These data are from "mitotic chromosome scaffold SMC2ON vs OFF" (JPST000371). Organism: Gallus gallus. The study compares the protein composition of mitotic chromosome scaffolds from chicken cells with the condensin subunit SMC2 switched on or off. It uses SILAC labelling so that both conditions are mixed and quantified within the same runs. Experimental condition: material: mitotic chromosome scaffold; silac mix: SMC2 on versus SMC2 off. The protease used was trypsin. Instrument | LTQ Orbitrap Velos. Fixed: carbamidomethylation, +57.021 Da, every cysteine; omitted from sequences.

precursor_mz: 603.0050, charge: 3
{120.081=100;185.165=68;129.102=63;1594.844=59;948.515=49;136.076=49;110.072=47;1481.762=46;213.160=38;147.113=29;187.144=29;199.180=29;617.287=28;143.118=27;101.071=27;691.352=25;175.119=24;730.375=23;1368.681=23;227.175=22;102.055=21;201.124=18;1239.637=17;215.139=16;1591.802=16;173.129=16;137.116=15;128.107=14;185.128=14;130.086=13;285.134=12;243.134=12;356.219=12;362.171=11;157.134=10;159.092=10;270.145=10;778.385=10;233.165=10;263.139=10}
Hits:
#1 IVILEYQPSKNVFEK (strong, 90%)
Modifications: none
Elemental formula: C85H135N19O24
Theoretical neutral mass: 1805.9927 Da
Precursor mass error: +0.2 ppm
Matched intensity: 65%
Bond coverage: 6 of 14
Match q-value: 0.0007
Precursor neutral mass: 1805.993 Da
What each peak is: y_1 +K at 147.113, y_8 at 948.515, y_10 +YQ at 1239.637, y_11 +E at 1368.681, y_12 +L at 1481.762, y_13 +I at 1594.844, b_2 +IV at 213.160, y_1-H2O at 129.102, y_1-NH3 at 130.086, a_2 at 185.165, int IL-CO at 199.180, int LE-CO at 215.139, int IL at 227.175, int LE at 243.134, int ILE at 356.219, immonium Q at 101.071, immonium E at 102.055, immonium F at 120.081, immonium Y at 136.076